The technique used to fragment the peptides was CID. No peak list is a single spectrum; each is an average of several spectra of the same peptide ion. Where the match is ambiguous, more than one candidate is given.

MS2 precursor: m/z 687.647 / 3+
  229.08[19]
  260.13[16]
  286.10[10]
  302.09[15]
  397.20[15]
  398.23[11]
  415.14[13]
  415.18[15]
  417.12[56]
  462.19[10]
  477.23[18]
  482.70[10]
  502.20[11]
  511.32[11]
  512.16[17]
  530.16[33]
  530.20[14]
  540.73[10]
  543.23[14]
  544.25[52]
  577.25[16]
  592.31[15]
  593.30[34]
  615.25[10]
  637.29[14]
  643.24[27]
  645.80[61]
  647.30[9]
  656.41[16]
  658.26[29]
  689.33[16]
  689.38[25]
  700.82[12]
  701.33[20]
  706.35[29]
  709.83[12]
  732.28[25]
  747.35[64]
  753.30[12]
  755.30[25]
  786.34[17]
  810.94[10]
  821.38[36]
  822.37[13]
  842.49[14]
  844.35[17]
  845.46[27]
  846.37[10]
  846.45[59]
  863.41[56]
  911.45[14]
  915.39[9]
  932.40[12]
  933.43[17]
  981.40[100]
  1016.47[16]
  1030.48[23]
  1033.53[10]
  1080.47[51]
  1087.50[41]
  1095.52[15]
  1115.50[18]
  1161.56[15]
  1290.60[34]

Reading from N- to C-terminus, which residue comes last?
Lysine (K)

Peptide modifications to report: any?
Reportable modification: yes; acetylation on the N-terminus and carbamidomethylation on C11.

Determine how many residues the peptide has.
It contains 19 residues.

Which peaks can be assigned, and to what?
592.31 -> y6, 706.35 -> y7 +N, 821.38 -> y8 +D, 981.40 -> y9 +C(cam), 1080.47 -> y10 +V, 540.73 -> y10++, 1290.60 -> y12 +PL, 645.80 -> y12++, 709.83 -> y13++ +Q, 229.08 -> b2 +(ac)-AD, 286.10 -> b3 +G, 415.14 -> b4 +E, 530.16 -> b5 +D, 643.24 -> b6 +I, 689.33 -> y7-NH3, 482.70 -> y9-NH3++, 637.29 -> y12-NH3++, 700.82 -> y13-H2O++, 701.33 -> y13-NH3++, 512.16 -> b5-H2O, 753.30 -> b7-H2O, 615.25 -> a6, 302.09 -> DGE internal, 415.18 -> GEDI internal, 417.12 -> DGED internal, 822.37 -> y8 isotope

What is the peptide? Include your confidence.
(ac)-ADGEDIQPLVC(cam)DNGTGMVK [confident, 99%]